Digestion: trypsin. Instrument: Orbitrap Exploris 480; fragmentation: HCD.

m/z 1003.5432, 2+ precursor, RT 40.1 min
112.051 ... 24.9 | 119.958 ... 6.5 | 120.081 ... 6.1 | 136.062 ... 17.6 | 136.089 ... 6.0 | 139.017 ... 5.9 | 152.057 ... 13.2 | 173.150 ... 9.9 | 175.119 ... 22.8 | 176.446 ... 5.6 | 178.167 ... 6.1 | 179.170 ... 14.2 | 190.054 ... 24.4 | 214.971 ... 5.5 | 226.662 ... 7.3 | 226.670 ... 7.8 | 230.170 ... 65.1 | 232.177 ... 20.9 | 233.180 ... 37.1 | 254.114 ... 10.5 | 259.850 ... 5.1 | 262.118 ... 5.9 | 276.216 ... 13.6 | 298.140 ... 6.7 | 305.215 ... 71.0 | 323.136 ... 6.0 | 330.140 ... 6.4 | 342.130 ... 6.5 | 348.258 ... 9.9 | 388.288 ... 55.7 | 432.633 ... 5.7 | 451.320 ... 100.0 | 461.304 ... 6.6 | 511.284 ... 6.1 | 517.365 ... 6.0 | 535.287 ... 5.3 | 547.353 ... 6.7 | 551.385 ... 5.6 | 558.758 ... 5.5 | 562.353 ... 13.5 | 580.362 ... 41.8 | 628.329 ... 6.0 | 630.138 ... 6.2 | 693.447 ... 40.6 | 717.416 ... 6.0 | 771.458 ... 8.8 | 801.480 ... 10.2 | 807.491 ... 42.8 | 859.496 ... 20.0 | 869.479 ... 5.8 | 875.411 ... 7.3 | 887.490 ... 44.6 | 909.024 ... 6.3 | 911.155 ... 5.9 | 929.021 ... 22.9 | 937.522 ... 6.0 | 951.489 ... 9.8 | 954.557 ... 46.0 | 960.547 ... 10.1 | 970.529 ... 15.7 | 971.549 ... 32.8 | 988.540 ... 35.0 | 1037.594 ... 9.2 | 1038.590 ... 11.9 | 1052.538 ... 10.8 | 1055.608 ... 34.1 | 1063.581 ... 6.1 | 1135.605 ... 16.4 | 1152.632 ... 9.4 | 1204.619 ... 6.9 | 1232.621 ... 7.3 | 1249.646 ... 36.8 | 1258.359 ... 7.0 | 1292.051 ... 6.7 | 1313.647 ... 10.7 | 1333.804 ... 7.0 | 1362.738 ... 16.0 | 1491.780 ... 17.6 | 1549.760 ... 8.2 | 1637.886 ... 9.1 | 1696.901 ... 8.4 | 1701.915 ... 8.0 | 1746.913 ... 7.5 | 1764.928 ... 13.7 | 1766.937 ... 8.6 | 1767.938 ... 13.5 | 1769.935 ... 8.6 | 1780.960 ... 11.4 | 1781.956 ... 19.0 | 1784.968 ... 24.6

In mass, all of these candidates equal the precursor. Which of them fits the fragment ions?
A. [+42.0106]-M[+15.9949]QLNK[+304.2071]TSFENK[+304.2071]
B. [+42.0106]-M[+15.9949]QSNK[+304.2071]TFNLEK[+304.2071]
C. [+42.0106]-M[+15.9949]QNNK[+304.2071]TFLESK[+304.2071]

Option B, [+42.0106]-M[+15.9949]QSNK[+304.2071]TFNLEK[+304.2071].

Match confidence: 0.99
Peak assignments:
m/z 451.320: y1
m/z 580.362: y2
m/z 693.447: y3
m/z 807.491: y4
m/z 954.557: y5
m/z 1055.608: y6
m/z 801.480: y8++
m/z 909.024: y10++
m/z 190.054: b1
m/z 951.489: b5
m/z 1052.538: b6
m/z 1313.647: b8
m/z 562.353: y2-H2O
m/z 1037.594: y6-H2O
m/z 254.114: b2-CH4SO
m/z 887.490: b5-CH4SO
m/z 988.540: b6-CH4SO
m/z 1135.605: b7-CH4SO
m/z 1249.646: b8-CH4SO
m/z 1362.738: b9-CH4SO
m/z 1491.780: b10-CH4SO
m/z 971.549: p-CH4SO++
m/z 330.140: internal QSN
m/z 120.081: immonium F
m/z 305.215: whole tag
m/z 1038.590: y6-H2O isotope